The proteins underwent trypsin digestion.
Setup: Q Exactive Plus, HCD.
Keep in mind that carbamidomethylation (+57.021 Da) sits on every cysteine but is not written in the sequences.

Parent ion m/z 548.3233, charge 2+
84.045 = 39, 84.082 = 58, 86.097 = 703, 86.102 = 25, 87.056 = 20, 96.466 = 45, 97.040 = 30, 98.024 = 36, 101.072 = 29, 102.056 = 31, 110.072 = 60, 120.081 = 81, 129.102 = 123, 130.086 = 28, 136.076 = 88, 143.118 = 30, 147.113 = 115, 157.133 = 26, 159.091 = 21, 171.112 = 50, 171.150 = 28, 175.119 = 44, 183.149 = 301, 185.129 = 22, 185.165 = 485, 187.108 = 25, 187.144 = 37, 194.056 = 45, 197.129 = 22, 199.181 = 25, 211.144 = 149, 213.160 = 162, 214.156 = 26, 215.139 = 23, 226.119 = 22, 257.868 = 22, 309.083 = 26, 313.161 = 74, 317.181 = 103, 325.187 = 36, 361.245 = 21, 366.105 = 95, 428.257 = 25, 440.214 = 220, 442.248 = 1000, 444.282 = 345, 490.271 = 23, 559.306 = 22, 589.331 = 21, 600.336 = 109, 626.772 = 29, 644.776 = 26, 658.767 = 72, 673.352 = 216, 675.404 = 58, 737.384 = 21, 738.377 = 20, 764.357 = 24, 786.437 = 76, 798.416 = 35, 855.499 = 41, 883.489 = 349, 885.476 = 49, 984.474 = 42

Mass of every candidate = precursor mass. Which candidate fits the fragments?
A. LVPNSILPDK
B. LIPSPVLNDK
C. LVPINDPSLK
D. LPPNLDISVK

Candidate C, LVPINDPSLK. Matches among the b and y ions: 5 for A, 1 for B, 8 for C and 2 for D.

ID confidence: 0.99
Assigned peaks:
442.248,y8++
86.097,Imm-L/I
185.165,a2+
883.489,y8+
444.282,y4+
183.149,internal-PI-CO
440.214,internal-PIND
673.352,y6+
213.160,b2+
211.144,internal-PI
129.102,y1-H2O+
147.113,y1+
786.437,y7+
84.082,Imm-K-NH3
325.187,internal-PIN
130.086,y1-NH3+
559.306,y5+
197.129,internal-VP
87.056,Imm-N